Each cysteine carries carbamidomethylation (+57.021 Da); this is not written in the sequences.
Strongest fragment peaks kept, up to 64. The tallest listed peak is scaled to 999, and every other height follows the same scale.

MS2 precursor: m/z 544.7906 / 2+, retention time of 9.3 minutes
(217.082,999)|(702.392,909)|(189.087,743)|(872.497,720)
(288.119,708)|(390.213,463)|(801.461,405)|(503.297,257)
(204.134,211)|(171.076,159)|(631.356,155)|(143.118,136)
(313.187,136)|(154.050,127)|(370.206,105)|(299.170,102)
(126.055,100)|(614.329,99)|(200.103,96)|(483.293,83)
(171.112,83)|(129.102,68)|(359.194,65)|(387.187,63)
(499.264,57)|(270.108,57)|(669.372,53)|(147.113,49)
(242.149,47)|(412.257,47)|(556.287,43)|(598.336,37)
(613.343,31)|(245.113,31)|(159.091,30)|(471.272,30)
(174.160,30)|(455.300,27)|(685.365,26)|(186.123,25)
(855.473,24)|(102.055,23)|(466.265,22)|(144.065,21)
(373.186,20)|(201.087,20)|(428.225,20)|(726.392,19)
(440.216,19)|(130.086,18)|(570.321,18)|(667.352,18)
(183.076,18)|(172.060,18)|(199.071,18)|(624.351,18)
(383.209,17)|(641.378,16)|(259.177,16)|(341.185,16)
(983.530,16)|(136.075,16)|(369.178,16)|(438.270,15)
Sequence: SEAVAQLWGK (confidence 99%)
Modifications: none; Chemical formula: C49H77N13O15; Theoretical neutral mass: 1087.5662 Da; Explained intensity: 88%; Bond coverage: 8 of 9; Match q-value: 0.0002
Assigned peaks:
  147.113 y1
  204.134 y2
  390.213 y3
  503.297 y4
  631.356 y5
  702.392 y6
  801.461 y7
  872.497 y8
  217.082 b2
  288.119 b3
  387.187 b4
  129.102 y1-H2O
  130.086 y1-NH3
  186.123 y2-H2O
  373.186 y3-NH3
  614.329 y5-NH3
  685.365 y6-NH3
  855.473 y8-NH3
  983.530 y9-H2O
  199.071 b2-H2O
  270.108 b3-H2O
  369.178 b4-H2O
  440.216 b5-H2O
  189.087 a2
  359.194 a4
  143.118 internal AV-CO
  171.112 internal AV
  183.076 internal EA-H2O
  200.103 internal AQ
  201.087 internal EA
  242.149 internal QL
  299.170 internal VAQ
  313.187 internal AQL
  370.206 internal AVAQ
  412.257 internal VAQL
  428.225 internal QLW
  499.264 internal AQLW
  102.055 immonium E
  159.091 immonium W

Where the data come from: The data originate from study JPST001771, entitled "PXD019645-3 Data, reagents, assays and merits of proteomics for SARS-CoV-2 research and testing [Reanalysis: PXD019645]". Conditions of this sample: material: cells. The sample was digested using trypsin. Measurements were performed with Orbitrap Fusion Lumos as the instrument.